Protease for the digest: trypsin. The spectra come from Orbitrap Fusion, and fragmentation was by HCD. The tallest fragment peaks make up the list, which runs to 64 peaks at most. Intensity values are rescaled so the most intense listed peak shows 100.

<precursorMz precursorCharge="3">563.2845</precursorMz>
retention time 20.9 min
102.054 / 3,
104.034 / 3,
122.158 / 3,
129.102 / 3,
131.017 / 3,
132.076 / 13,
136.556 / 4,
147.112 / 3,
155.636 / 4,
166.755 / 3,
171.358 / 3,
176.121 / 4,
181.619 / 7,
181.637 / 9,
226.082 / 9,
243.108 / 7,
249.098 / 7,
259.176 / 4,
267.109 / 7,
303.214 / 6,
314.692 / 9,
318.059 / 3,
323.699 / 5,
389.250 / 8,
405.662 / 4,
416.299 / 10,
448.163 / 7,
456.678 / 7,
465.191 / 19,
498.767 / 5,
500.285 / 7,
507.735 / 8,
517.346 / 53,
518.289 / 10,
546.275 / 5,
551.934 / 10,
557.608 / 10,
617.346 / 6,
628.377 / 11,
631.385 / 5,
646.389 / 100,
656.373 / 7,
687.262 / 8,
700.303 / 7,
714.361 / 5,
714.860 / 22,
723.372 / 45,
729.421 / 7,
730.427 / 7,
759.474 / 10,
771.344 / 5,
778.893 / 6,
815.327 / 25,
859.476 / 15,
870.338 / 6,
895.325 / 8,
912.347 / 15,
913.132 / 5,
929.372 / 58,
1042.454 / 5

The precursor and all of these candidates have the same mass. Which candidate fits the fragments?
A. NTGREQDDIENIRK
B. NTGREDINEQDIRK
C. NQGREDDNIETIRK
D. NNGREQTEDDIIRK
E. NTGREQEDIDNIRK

Answer: C
Matching b and y ions: 3 for A, 3 for B, 15 for C, 3 for D and 3 for E.

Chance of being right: 99%
Peak assignments:
m/z 102.054: immonium E
m/z 129.102: y1-18
m/z 147.112: y1
m/z 226.082: b2-17
m/z 243.108: b2
m/z 259.176: y4^2+
m/z 303.214: y2
m/z 314.692: y5-18^2+
m/z 323.699: y5^2+
m/z 416.299: y3
m/z 456.678: b8-17^2+
m/z 465.191: b8^2+
m/z 500.285: internal ETIR
m/z 517.346: y4
m/z 557.608: prec-17^3+
m/z 628.377: y5-18
m/z 646.389: y5
m/z 700.303: b6
m/z 714.361: y12-18^2+
m/z 714.860: y12-17^2+
m/z 723.372: y12^2+
m/z 759.474: y6
m/z 778.893: y13-17^2+
m/z 815.327: b7
m/z 912.347: b8-17
m/z 929.372: b8
m/z 1042.454: b9